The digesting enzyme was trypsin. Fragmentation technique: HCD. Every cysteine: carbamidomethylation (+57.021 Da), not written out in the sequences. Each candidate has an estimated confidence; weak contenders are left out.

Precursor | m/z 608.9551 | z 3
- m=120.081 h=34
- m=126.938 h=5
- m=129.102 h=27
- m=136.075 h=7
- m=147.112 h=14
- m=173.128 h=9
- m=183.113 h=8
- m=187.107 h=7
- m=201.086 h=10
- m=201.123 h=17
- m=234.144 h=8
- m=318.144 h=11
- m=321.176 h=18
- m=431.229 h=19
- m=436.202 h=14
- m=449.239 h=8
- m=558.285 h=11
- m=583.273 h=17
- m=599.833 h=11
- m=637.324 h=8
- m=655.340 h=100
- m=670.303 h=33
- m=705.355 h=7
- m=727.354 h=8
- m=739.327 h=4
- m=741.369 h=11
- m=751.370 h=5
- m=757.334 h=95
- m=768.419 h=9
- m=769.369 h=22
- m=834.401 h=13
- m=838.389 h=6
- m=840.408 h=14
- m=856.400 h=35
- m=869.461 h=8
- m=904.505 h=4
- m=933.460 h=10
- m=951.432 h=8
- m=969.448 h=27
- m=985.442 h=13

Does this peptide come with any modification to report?
Yes, the peptide is modified: acetylation on the N-terminus.

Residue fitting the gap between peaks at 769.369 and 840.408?
The distance between the peaks is 71.039, which fits the residue mass of alanine (A), 71.037.

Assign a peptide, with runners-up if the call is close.
[Acetyl]-ADDKPSLAEVSSFDSSK
Confidence in the match: high

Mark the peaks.
120.08	immonium F
129.10	y1-H2O
147.11	y1
173.13	internal SL-CO
183.11	internal SL-H2O
187.11	internal VS
201.09	a2
201.12	internal SL
234.14	y2
321.18	y3
436.20	y4
583.27	y5
670.30	y6
739.33	y7-H2O
741.37	y14²⁺
757.33	y7
769.37	b7
838.39	y8-H2O
840.41	b8
856.40	y8
951.43	b9-H2O
969.45	b9
985.44	y9

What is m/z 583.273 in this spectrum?
Identity of m/z 583.273: y5 - the last 5 residues (FDSSK), charge 1+.